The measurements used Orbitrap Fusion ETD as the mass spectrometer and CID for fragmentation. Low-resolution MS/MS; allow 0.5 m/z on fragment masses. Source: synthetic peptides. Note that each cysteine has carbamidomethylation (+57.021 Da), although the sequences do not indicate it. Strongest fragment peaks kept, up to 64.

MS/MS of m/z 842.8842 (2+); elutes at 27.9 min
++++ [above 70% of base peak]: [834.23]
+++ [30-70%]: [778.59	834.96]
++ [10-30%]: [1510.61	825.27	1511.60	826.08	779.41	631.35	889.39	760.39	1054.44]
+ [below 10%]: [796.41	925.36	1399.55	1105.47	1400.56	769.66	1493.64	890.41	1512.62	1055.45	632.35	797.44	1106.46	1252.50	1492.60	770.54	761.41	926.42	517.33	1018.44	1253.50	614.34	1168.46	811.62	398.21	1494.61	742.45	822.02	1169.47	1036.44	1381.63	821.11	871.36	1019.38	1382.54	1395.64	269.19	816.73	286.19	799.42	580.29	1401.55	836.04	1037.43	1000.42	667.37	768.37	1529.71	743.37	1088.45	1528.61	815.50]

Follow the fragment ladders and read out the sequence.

The uncharged mass of the precursor at m/z 842.8842 (2+) is 1683.754 Da.

y series read C-terminus first; origin at water plus a proton (19.018):
y? 517.33: +498.31 = a gap that this step does not resolve
y? 631.35: +114.02 = N
y? 760.39: +129.04 = E
y? 889.39: +129.00 = E
y? 1018.44: +129.05 = E
y? 1105.47: +87.03 = S
y? 1252.50: +147.03 = F
y? 1399.55: +147.05 = F
Going from the last y ion to the whole peptide (MH+): 285.21 = possibly E + R, or V + W

In the b series, reading runs from the N-terminus and begins at a proton (1.007):
b2 286.19: +285.18 = possibly E + R, or V + W
b4 580.29: +294.10 = possibly F + F, or F + M(+15.99), or M + Y, or M(+15.99) + M(+15.99)
b5 667.37: +87.08 = S
b6 796.41: +129.04 = E
b7 925.36: +128.95 = E
b8 1054.44: +129.08 = E
b9 1168.46: +114.02 = N
b? 1395.64: +227.18 = possibly A + R, or K/Q + V, or L/I + N
b? 1510.61: +114.97 = D
Subtracting water and the last b ion from MH+: 156.14 = R

Reading, N- to C-terminus: {285.18}FFSEEEN{227.18}DR (unresolved stretches are given as masses).

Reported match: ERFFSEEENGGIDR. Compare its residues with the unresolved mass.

- ER: calculated 285.144, observed 285.18
- GGI: calculated 227.127, observed 227.18
Total: 1683.749 Da calculated, 1683.754 Da from the precursor.

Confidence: 99%
Peak annotations: p-H2O 2+ = 834.23, y13 2+ = 778.59, b13 = 1510.61, b13 iso1 = 1511.60, y6 = 631.35, y8 = 889.39, y7 = 760.39, b8 = 1054.44, b6 = 796.41, b7 = 925.36, y12 = 1399.55, y10 = 1105.47, y12 iso1 = 1400.56, b13-NH3 = 1493.64, y8 iso1 = 890.41, b8 iso1 = 1055.45, y6 iso1 = 632.35, b6 iso1 = 797.44, y10 iso1 = 1106.46, y11 = 1252.50, b13-H2O = 1492.60, y7 iso1 = 761.41, b7 iso1 = 926.42, y5 = 517.33, y9 = 1018.44, y11 iso1 = 1253.50, y6-NH3 = 614.34, b9 = 1168.46, b13-NH3 iso1 = 1494.61, y7-H2O = 742.45, b9 iso1 = 1169.47, b8-H2O = 1036.44, y12-H2O = 1381.63, y8-H2O = 871.36, y9 iso1 = 1019.38, b12 = 1395.64, b2-NH3 = 269.19, b2 = 286.19, b4 = 580.29, y9-H2O = 1000.42, b5 = 667.37, a6 = 768.37, y10-NH3 = 1088.45